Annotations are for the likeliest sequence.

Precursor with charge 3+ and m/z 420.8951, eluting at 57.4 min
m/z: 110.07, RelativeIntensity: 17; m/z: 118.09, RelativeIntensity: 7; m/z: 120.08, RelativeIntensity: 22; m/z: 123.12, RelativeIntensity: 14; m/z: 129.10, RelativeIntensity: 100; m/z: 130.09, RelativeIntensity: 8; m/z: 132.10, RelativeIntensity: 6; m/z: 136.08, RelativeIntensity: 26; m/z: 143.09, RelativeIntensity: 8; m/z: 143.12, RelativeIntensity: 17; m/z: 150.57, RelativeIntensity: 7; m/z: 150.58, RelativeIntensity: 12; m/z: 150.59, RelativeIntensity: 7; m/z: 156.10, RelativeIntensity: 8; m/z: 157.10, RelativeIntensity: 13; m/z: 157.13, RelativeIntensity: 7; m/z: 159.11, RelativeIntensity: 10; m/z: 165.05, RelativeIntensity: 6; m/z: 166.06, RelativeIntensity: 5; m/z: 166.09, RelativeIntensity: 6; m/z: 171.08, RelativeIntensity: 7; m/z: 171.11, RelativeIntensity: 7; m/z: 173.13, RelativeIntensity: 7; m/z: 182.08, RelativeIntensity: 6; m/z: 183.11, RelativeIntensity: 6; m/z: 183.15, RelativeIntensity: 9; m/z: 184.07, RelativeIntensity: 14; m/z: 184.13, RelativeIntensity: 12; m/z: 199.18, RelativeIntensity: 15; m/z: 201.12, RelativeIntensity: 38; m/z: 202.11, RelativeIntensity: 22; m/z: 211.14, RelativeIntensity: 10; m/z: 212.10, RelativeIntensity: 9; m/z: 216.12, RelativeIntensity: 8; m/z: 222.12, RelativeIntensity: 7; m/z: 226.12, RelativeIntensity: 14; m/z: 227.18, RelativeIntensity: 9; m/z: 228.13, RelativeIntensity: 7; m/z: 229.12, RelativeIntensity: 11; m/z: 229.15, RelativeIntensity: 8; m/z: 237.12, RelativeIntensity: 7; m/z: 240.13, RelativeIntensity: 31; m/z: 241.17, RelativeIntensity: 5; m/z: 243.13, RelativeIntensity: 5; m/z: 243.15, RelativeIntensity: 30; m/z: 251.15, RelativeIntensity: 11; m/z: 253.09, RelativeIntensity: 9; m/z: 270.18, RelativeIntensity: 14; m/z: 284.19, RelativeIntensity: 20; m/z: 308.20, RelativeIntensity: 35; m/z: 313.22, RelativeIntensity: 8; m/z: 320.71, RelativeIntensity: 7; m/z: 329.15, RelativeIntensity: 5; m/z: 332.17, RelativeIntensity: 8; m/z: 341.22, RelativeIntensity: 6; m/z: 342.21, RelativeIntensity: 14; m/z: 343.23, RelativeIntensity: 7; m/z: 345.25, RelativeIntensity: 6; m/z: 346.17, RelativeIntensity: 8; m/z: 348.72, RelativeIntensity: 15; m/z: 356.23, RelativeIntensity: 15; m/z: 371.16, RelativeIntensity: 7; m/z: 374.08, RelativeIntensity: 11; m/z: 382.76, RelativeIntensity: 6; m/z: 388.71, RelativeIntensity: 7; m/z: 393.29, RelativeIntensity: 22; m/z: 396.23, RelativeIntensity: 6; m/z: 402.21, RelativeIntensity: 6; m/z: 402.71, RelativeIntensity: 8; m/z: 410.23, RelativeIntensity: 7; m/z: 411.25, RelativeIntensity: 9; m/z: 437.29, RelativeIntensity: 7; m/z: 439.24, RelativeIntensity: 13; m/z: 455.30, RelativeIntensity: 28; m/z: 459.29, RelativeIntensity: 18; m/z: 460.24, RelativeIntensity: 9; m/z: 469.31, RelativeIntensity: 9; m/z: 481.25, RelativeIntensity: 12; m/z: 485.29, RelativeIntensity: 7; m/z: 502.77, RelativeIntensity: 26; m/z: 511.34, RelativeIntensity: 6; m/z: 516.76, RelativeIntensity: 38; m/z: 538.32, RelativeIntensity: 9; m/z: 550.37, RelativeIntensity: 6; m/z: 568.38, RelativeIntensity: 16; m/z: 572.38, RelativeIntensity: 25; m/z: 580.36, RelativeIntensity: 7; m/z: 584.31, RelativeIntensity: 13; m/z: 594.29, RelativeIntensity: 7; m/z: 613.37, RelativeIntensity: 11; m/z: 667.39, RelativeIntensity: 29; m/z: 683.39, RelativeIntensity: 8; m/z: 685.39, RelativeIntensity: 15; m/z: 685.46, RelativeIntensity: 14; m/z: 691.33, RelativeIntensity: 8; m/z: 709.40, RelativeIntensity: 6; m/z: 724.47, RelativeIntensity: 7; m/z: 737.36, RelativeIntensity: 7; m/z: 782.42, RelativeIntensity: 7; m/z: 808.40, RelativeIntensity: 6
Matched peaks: 132.10 is y1; 229.15 is y2; 667.39 is y7; 782.42 is y8; 460.24 is y9++; 229.12 is b2; 240.13 is b4++; 594.29 is b5; 481.25 is b9++; 516.76 is b10++; 211.14 is y2-H2O; 201.12 is a2; 110.07 is Imm-H
Peptide call: DIIHDPGRGAPL [99%]
Modifications: none | Chemical formula: C55H89N17O17 | Monoisotopic mass: 1259.6622 Da | Intensity explained: 18% | Protein match: Large ribosomal subunit protein uL2 (RPL8, P62917) | Neutral mass: 1259.663 Da

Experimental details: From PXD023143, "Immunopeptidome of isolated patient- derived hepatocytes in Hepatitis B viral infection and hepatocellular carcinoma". Sample organism: Homo sapiens. The sample: extract: HLA-I bound peptides (immunoprecipitation). The spectra come from peptides that were not subjected to protease digestion. The instrument in this experiment was Orbitrap Fusion Lumos; ions were fragmented by HCD.